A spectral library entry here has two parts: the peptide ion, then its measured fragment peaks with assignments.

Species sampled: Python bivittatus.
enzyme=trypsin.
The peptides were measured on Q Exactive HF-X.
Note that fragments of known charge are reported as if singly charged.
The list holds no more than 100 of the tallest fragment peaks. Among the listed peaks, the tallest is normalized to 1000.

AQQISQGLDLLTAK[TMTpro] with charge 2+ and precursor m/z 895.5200
623.405|1000 [y3]
328.161|853 [b3]
451.320|765 [y1]
522.357|602 [y2]
200.103|549 [b2]
736.489|545 [y4]
964.600|417 [y6]
1134.704|415 [y8]
849.573|319 [y5]
1349.797|307 [y10]
441.246|167 [b4]
214.155|159 [internal QI-CO]
311.135|157 [b3-NH3]
110.072|157
230.170|146
305.214|143 [whole tag]
242.150|122 [internal QI]
183.076|120 [b2-NH3]
1077.684|118 [y7]
257.124|98 [internal QQ]
323.225|98
996.496|97
311.171|90 [internal QIS-H2O]
1262.598|87
216.098|84 [internal SQ]
1245.738|81 [y9-NH3]
388.288|77
329.182|73 [internal QIS]
217.129|70
233.180|70
396.224|70
413.251|69 [a4]
1133.555|69
1134.600|69
414.194|67
713.357|67 [b7]
732.392|67
1262.765|67 [y9]
720.348|66
1725.910|65
1409.632|59
501.230|59
197.128|58
528.277|57 [b5]
678.448|56
497.236|54
1462.879|54 [y11]
1331.783|49 [y10-H2O]
136.076|49
833.433|49
288.203|48
312.155|47
175.119|46
1633.873|46
286.136|46
273.119|46 [internal SQG]
353.182|45
1338.823|44
240.098|44
418.299|44
791.532|43
440.214|42
614.314|41
386.204|40 [internal ISQG]
120.081|39
1116.696|38 [y8-H2O]
510.265|37 [b5-H2O]
399.221|37
483.220|37
370.209|36 [internal QQI]
482.257|36
424.218|36 [b4-NH3]
673.320|35
196.144|35
605.394|33 [y3-H2O]
718.478|33 [y4-H2O]
325.187|33
1572.928|32 [y12-H2O]
596.305|32
731.389|30
239.114|29
232.177|28
564.405|28
1251.792|28
1034.652|27
484.205|27
946.588|27 [y6-H2O]
179.170|27
941.468|27 [b9]
622.403|27
493.240|26
974.558|26
1244.750|25 [y9-H2O]
225.123|25
638.326|25 [b6-H2O]
702.422|24
579.277|24
509.308|24
525.242|24
172.108|23 [a2]
P(correct): 0.99